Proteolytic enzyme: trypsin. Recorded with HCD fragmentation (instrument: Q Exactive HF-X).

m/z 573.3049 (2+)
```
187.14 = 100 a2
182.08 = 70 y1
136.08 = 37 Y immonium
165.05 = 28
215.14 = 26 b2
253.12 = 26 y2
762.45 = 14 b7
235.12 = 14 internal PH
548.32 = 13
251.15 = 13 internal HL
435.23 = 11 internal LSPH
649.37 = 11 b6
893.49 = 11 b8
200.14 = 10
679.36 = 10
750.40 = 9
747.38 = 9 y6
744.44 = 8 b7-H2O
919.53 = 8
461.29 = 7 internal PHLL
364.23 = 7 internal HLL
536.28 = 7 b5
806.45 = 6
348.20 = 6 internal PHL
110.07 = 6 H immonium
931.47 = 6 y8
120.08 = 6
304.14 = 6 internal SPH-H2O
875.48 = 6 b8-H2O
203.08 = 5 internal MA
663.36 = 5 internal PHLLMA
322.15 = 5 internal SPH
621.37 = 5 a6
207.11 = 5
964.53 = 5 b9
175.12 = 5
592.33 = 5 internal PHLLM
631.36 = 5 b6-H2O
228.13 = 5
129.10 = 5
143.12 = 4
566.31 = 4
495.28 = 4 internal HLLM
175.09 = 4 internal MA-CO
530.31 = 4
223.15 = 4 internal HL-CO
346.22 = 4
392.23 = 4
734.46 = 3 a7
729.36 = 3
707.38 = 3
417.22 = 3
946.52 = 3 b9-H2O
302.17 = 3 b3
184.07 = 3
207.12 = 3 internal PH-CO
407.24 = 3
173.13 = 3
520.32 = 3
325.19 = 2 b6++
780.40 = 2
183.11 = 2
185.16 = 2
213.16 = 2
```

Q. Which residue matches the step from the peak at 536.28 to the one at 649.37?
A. The spacing comes out at 113.09. That corresponds to leucine or isoleucine (L/I), residue mass 113.08.

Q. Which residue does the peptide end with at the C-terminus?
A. Tyrosine, i.e. Y.

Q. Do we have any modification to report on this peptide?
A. No, nothing to report.

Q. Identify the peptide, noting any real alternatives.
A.
1) TLSPHLLMAY (99%)

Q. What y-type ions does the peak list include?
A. y1, y2, y6 and y8.

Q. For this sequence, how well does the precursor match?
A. Taking 573.3048 as the calculated m/z, the error equals +0.2 ppm.